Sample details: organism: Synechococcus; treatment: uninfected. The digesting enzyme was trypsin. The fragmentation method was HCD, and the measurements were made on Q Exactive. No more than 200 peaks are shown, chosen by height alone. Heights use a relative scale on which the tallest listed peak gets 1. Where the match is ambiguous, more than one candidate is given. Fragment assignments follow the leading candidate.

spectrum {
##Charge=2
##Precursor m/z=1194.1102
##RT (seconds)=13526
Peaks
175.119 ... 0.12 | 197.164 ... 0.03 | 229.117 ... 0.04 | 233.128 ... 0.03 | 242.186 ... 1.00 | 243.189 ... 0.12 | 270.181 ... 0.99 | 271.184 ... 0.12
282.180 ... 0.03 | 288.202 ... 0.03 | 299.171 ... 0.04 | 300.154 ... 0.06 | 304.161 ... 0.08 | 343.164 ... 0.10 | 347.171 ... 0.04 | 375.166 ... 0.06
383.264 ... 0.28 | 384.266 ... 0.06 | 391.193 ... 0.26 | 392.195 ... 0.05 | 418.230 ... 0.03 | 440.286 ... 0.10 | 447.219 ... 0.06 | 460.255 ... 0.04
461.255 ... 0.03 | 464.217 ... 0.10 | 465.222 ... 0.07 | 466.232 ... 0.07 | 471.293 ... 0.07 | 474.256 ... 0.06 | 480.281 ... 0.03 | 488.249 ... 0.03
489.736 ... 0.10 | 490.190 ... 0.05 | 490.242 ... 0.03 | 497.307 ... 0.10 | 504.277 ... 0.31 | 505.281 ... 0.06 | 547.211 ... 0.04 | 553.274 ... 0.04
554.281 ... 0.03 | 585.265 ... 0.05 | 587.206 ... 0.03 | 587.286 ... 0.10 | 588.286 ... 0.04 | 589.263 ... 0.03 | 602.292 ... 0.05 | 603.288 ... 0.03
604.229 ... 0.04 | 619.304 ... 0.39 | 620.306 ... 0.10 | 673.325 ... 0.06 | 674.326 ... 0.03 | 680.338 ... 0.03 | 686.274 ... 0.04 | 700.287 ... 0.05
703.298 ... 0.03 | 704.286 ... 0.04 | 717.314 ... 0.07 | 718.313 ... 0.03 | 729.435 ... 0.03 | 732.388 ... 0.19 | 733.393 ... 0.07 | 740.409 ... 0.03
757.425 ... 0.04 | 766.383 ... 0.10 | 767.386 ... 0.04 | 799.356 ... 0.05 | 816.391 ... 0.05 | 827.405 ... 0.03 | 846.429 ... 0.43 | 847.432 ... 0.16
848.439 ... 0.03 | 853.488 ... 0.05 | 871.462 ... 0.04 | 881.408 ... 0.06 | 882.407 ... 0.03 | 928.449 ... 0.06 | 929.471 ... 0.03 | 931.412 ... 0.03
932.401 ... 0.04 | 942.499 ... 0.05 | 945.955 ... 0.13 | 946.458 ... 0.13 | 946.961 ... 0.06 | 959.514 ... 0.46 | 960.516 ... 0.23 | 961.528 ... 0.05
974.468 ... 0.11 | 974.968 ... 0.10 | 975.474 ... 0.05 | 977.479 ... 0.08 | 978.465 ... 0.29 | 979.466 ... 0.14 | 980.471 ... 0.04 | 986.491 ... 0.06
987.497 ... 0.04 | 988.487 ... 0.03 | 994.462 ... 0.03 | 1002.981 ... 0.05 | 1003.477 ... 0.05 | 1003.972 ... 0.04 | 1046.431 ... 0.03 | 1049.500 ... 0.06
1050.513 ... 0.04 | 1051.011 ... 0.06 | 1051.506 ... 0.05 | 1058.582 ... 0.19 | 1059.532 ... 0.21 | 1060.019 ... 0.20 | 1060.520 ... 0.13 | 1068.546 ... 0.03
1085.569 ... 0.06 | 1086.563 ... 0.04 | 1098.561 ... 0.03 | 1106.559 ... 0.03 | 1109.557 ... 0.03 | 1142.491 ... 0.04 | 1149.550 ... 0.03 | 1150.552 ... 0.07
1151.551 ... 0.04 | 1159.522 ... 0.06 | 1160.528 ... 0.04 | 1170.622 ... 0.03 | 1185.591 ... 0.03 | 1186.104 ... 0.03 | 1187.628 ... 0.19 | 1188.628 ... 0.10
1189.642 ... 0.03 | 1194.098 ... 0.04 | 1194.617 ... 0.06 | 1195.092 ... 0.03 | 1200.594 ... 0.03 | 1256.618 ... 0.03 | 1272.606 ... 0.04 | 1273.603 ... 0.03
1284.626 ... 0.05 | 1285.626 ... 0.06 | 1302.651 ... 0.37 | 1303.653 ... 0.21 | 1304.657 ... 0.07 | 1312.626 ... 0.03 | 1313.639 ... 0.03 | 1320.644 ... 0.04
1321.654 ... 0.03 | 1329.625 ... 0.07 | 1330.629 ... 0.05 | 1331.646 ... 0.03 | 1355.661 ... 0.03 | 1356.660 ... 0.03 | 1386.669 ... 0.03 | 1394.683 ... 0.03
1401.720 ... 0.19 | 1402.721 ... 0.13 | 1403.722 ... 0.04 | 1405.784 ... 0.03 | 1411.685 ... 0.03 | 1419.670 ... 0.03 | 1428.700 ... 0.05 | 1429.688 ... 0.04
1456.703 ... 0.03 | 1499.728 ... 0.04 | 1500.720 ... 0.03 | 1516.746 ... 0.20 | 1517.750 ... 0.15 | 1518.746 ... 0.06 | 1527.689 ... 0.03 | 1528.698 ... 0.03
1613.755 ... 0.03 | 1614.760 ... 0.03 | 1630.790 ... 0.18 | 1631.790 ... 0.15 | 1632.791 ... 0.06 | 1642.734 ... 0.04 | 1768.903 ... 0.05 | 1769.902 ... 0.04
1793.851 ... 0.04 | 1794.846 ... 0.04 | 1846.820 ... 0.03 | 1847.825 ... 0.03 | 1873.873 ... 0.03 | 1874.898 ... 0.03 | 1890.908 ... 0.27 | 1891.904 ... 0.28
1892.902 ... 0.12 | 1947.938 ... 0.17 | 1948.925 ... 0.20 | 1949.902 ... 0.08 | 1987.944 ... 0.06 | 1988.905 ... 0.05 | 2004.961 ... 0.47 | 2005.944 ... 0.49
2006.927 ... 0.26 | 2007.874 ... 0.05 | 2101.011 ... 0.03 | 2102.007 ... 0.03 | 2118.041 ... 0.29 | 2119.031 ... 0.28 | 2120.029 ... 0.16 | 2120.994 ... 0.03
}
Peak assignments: y1 at 175.119; y2 at 304.161; y3 at 391.193; y4 at 504.277; y5 at 619.304; y6 at 732.388; y7 at 846.429; y8 at 959.514; y9 at 1058.582; y10 at 1187.628; y11 at 1302.651; y12 at 1401.720; y13 at 1516.746; y14 at 1630.790; y15 at 1793.851; y16 at 1890.908; y16++ at 945.955; y17 at 1947.938; y17++ at 974.468; y18 at 2004.961; y18++ at 1002.981; y19 at 2118.041; b2 at 270.181; b3 at 383.264; b4 at 440.286; b5 at 497.307; b7 at 757.425; b8 at 871.462; b9 at 986.491; b10 at 1085.569; b11 at 1200.594; b12 at 1329.625; b13 at 1428.700; b16 at 1768.903; y11-NH3 at 1285.626; y13-NH3 at 1499.728; y14-NH3 at 1613.755; y16-NH3 at 1873.873; y18-NH3++ at 994.462; y19-NH3 at 2101.011; y19-NH3++ at 1051.011; a2 at 242.186; p-NH3++ at 1185.591; int(EV) at 229.117; int(PYN) at 375.166; int(PYND) at 490.190; int(PYNDV) at 589.263; int(PYNDVD) at 704.286; a2 13C at 243.189; b2 13C at 271.184; b3 13C at 384.266; y3 13C at 392.195; y4 13C at 505.281; y5 13C at 620.306; y6 13C at 733.393; y7 13C at 847.432; y7 13C2 at 848.439; y16++ 13C at 946.458; y16++ 13C2 at 946.961; y8 13C at 960.516; y17++ 13C at 974.968; y17++ 13C2 at 975.474; b9 13C at 987.497; y18++ 13C at 1003.477; y18++ 13C2 at 1003.972; y19-NH3++ 13C at 1051.506; b10 13C at 1086.563; y10 13C at 1188.628; y11 13C at 1303.653; y11 13C2 at 1304.657; b12 13C at 1330.629; y12 13C at 1402.721; y12 13C2 at 1403.722; y13-NH3 13C at 1500.720; y13 13C at 1517.750; y13 13C2 at 1518.746; y14-NH3 13C at 1614.760; y14 13C at 1631.790; y14 13C2 at 1632.791; b16 13C at 1769.902; y15 13C at 1794.846; y16 13C at 1891.904; y16 13C2 at 1892.902; y17 13C at 1948.925; y19-NH3 13C at 2102.007; y19 13C at 2119.031; y19 13C2 at 2120.029
Peptide: [Carbamidomethyl]-IVLGGPYNDVDEVLNLDLSER - 50% / none of these - 50%
Precursor neutral mass: 2386.206 Da